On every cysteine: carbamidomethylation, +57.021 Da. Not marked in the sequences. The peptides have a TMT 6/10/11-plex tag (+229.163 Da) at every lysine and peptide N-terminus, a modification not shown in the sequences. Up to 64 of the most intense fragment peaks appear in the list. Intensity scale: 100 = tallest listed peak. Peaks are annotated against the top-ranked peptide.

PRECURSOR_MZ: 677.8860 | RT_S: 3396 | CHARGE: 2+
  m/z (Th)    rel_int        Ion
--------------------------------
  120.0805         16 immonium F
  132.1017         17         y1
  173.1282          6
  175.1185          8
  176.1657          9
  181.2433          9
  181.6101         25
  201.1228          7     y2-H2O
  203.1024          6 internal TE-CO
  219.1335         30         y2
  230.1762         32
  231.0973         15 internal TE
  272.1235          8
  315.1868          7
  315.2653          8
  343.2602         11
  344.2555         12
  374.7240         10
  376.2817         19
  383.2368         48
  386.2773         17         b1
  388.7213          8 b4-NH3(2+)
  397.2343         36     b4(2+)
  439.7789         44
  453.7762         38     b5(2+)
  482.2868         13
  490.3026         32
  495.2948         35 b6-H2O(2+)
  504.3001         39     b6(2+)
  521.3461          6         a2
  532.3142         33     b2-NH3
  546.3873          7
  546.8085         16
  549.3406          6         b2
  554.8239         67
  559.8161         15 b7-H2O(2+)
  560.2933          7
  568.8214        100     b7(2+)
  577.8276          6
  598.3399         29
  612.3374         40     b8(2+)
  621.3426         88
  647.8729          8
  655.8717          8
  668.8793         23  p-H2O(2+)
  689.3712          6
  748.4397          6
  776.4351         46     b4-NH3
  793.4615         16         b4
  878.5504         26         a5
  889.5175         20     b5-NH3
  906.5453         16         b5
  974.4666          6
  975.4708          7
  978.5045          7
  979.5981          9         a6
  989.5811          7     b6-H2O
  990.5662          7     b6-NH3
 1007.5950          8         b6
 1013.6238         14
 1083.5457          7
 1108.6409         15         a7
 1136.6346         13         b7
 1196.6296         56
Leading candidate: RYPFLTESL (firm, 99%)
Modified residues: only the fixed ones
Molecular formula: C61[13C]4H100N13[15N]O17
Calculated monoisotopic mass: 1353.7495 Da
Error: +5.8 ppm
Share of listed intensity explained: 51%
Backbone bonds with an ion: 7 of 8
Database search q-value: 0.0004
Source protein: Aerobic glycerol-3-phosphate dehydrogenase (glpD, P13035)
Residues: 405-413
Protein's organism: Escherichia coli
Measured neutral mass: 1353.757 Da
Stretches of unproven order: P3-F4

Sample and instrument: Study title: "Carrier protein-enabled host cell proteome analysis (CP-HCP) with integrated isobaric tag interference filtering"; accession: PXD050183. Species: Escherichia coli. The sample: strain: DH5-alpha; material: cell lysate digest; medium: LB broth. Proteins were subjected to digestion with trypsin. Instrument: Orbitrap Fusion; fragmentation: HCD.